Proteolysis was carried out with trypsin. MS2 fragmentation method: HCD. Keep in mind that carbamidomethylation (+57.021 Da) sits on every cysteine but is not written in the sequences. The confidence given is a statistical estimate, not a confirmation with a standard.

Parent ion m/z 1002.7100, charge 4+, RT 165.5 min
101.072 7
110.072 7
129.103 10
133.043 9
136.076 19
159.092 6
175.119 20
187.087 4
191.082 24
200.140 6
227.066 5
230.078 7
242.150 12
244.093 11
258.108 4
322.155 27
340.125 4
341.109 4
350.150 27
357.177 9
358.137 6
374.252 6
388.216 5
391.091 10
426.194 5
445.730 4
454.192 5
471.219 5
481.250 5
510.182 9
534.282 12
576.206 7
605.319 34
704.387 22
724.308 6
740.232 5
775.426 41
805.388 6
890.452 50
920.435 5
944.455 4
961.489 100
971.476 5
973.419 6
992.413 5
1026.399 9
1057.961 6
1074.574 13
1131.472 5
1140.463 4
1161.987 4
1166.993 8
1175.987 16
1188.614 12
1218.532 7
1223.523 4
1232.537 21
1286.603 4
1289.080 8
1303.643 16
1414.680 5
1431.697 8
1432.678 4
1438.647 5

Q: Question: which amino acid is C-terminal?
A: R, arginine.

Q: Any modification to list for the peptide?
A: Yes, specifically deamidation on N4.

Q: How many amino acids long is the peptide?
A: It has 36 residues.

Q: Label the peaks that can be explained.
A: 175.119: y(1)+ +R, 374.252: y(3)+ +AK, 534.282: y(4)+ +C, 605.319: y(5)+ +A, 704.387: y(6)+ +V, 775.426: y(7)+ +A, 388.216: y(7)++, 890.452: y(8)+ +D, 445.730: y(8)++, 961.489: y(9)+ +A, 481.250: y(9)++, 1074.574: y(10)+ +I, 1188.614: y(11)+ +N, 1303.643: y(12)+ +D, 1431.697: y(13)+ +Q, 1414.680: y(26)++, 350.150: b(2)+ +YW, 510.182: b(3)+ +C, 740.232: b(5)+ +N[+0.9840]D, 1026.399: b(8)+ +GKT, 973.419: b(17)++, 1140.463: b(20)++ +SCS, 1175.987: b(21)++ +A, 1232.537: b(22)++ +L, 1289.080: b(23)++ +L, 944.455: y(9)-NH3+, 724.308: b(13)-NH3++, 1131.472: b(20)-H2O++, 1223.523: b(22)-H2O++, 322.155: a(2)+, 200.140: internal-AK, 230.078: internal-DN, 242.150: internal-LQ, 244.093: internal-QD, 258.108: internal-ADA, 357.177: internal-LQD, 358.137: internal-QDN, 391.091: internal-CN[+0.9840]D, 471.219: internal-LQDN, 101.072: Q immonium, 110.072: H immonium, 133.043: C(cam) immonium, 136.076: Y immonium, 159.092: W immonium

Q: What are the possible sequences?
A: YWCN[+0.9840]DGKTPGAVNACHLSCSALLQDNIADAVACAKR - 95%

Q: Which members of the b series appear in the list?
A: b2, b3, b5, b8, b17, b20, b21, b22 and b23.

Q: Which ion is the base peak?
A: It is y(9)+ at m/z 961.489: the last 9 residues (ADAVACAKR), charge 1+.

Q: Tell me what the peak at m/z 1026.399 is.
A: What appears at m/z 1026.399 is b(8)+, namely the first 8 residues (YWCNDGKT), charge 1+.